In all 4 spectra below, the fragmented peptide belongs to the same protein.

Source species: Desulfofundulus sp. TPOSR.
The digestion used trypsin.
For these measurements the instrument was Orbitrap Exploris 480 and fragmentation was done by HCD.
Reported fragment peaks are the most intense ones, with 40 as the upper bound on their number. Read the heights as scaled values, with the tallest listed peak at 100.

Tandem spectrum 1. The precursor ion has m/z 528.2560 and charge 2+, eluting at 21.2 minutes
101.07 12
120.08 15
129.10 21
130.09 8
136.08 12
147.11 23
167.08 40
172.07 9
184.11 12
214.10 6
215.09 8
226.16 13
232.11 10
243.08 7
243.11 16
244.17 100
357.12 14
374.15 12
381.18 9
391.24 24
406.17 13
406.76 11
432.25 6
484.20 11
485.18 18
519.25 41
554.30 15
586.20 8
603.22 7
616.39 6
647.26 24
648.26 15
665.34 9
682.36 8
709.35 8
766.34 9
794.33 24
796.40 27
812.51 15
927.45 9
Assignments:
m/z 147.11: y1
m/z 244.17: y2
m/z 391.24: y3
m/z 554.30: y4
m/z 682.36: y5
m/z 796.40: y6
m/z 927.45: y7
m/z 374.15: b3
m/z 129.10: y1-H2O
m/z 130.09: y1-NH3
m/z 226.16: y2-H2O
m/z 665.34: y5-NH3
m/z 243.08: b2-NH3
m/z 357.12: b3-NH3
m/z 484.20: b4-H2O
m/z 485.18: b4-NH3
m/z 647.26: b5-H2O
m/z 794.33: b6-H2O
m/z 101.07: a1
m/z 232.11: a2
m/z 519.25: p-H2O^2+
m/z 243.11: int. NQ
m/z 406.17: int. NQY
m/z 120.08: immonium F
m/z 136.08: immonium Y
Candidate peptides:
1. QMNQYFPK, 99%

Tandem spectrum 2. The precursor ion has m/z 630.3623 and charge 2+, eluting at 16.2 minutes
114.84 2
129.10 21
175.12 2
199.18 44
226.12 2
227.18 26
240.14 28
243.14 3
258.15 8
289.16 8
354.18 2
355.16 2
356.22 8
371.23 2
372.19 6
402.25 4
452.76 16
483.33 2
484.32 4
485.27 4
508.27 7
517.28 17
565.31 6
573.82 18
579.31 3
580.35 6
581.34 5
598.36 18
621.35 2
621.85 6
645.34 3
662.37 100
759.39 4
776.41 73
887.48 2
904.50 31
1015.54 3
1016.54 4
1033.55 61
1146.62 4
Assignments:
m/z 175.12: y1
m/z 289.16: y3
m/z 402.25: y4
m/z 565.31: y5
m/z 662.37: y6
m/z 776.41: y7
m/z 904.50: y8
m/z 452.76: y8^2+
m/z 1033.55: y9
m/z 517.28: y9^2+
m/z 573.82: y10^2+
m/z 227.18: b2
m/z 356.22: b3
m/z 484.32: b4
m/z 598.36: b5
m/z 645.34: y6-NH3
m/z 759.39: y7-NH3
m/z 887.48: y8-NH3
m/z 1015.54: y9-H2O
m/z 508.27: y9-H2O^2+
m/z 580.35: b5-H2O
m/z 581.34: b5-NH3
m/z 199.18: a2
m/z 621.35: p-H2O^2+
m/z 621.85: p-NH3^2+
m/z 240.14: int. EK-H2O
m/z 258.15: int. EK
m/z 354.18: int. EKN-H2O
m/z 371.23: int. IEK
m/z 372.19: int. EKN
m/z 485.27: int. IEKN
Candidate peptides:
1. IIEKNPYLGGR, 99%

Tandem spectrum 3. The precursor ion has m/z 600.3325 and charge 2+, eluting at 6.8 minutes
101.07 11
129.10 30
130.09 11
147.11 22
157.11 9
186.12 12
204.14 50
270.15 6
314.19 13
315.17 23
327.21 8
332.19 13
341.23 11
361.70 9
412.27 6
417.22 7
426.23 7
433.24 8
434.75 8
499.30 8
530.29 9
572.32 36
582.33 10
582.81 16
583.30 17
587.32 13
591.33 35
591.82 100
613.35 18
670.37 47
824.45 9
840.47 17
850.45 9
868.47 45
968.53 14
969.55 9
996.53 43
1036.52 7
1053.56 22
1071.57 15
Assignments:
m/z 147.11: y1
m/z 204.14: y2
m/z 332.19: y3
m/z 433.24: y4
m/z 530.29: y5
m/z 587.32: y6
m/z 341.23: b3
m/z 412.27: b4
m/z 499.30: b5
m/z 613.35: b6
m/z 670.37: b7
m/z 868.47: b9
m/z 434.75: b9^2+
m/z 996.53: b10
m/z 1053.56: b11
m/z 129.10: y1-H2O
m/z 130.09: y1-NH3
m/z 186.12: y2-H2O
m/z 314.19: y3-H2O
m/z 315.17: y3-NH3
m/z 850.45: b9-H2O
m/z 426.23: b9-NH3^2+
m/z 1036.52: b11-NH3
m/z 840.47: a9
m/z 968.53: a10
m/z 591.33: p-H2O^2+
m/z 591.82: p-NH3^2+
m/z 101.07: immonium Q
Candidate peptides:
1. RLAASNGPTQGK, 99%

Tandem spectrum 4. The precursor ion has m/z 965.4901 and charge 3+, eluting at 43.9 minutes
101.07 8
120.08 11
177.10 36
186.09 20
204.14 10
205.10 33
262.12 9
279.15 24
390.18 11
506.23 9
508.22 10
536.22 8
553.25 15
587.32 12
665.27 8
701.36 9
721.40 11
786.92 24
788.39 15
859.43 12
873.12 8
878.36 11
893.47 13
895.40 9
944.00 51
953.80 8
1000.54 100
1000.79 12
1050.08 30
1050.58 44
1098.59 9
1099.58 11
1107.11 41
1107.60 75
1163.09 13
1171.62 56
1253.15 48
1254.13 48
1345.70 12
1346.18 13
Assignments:
m/z 204.14: y2
m/z 587.32: y6
m/z 701.36: y7
m/z 788.39: y8
m/z 859.43: y9
m/z 721.40: y14^2+
m/z 786.92: y15^2+
m/z 893.47: y17^2+
m/z 944.00: y18^2+
m/z 1000.54: y19^2+
m/z 1050.08: y20^2+
m/z 1107.11: y21^2+
m/z 1171.62: y22^2+
m/z 1253.15: y23^2+
m/z 1345.70: y25^2+
m/z 205.10: b2
m/z 262.12: b3
m/z 390.18: b4
m/z 553.25: b5
m/z 895.40: b8
m/z 1346.18: b25^2+
m/z 1098.59: y21-NH3^2+
m/z 536.22: b5-NH3
m/z 665.27: b6-NH3
m/z 878.36: b8-NH3
m/z 177.10: a2
m/z 186.09: int. GQ
m/z 506.23: int. YENV
m/z 101.07: immonium Q
m/z 120.08: immonium F
m/z 1050.58: y20^2+ iso1
Candidate peptides:
1. GFGQYENVITNVMLERLAASNGPTQGK, 99%

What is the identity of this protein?
Quinone-modifying oxidoreductase subunit QmoA (SAMN02745219_03059, A0A1M6L541, Desulfofundulus thermosubterraneus).

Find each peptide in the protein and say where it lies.
IIEKNPYLGGR (31-41), QMNQYFPK (44-51), GFGQYENVITNVMLERLAASNGPTQGK (201-227), RLAASNGPTQGK (216-227).

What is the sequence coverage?
46 of its 413 residues (11%).